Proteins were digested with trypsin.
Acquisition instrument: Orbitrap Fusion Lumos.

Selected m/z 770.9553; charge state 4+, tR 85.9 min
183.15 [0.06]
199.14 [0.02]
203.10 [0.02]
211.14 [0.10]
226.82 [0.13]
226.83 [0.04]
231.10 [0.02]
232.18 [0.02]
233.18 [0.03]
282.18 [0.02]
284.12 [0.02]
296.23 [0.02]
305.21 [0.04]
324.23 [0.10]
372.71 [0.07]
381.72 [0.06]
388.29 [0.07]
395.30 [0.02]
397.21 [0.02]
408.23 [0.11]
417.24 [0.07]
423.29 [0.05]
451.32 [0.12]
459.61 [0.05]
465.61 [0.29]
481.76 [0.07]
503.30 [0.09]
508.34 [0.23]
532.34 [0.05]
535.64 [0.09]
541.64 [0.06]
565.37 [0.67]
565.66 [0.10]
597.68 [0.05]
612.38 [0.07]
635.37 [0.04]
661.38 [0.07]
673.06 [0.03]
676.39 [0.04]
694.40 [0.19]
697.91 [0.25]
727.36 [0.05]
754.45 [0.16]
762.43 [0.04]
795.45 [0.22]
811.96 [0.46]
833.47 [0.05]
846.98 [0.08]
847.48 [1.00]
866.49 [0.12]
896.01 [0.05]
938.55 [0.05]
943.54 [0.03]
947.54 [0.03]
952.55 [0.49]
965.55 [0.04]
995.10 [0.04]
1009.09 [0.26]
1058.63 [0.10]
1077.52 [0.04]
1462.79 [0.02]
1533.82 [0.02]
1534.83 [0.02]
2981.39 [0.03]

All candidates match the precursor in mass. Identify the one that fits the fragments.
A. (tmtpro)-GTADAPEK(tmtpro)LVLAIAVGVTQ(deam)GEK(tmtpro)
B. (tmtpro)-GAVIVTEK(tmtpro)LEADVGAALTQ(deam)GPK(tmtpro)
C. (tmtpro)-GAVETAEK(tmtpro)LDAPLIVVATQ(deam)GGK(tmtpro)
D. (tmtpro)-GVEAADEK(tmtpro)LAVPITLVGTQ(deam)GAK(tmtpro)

C fits best.

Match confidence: very high
Matched peaks: 183.15: internal PL-CO, 199.14: internal VV, 203.10: internal ET-CO, 211.14: internal PL, 231.10: internal ET, 282.18: internal APL, 284.12: internal DAP, 305.21: intact tag, 324.23: internal PLI, 397.21: internal LDAP, 423.29: internal PLIV, 451.32: y1, 508.34: y2, 532.34: b3, 565.37: y3, 661.38: b4, 676.39: y4-H2O, 694.40: y4, 697.91: b8++, 754.45: b9++, 762.43: b5, 795.45: y5, 811.96: b10++, 833.47: b6, 847.48: b11++, 866.49: y6, 896.01: b12++, 943.54: b13-H2O++, 947.54: y7-H2O, 952.55: b13++, 965.55: y7, 1009.09: b14++, 1058.63: b15++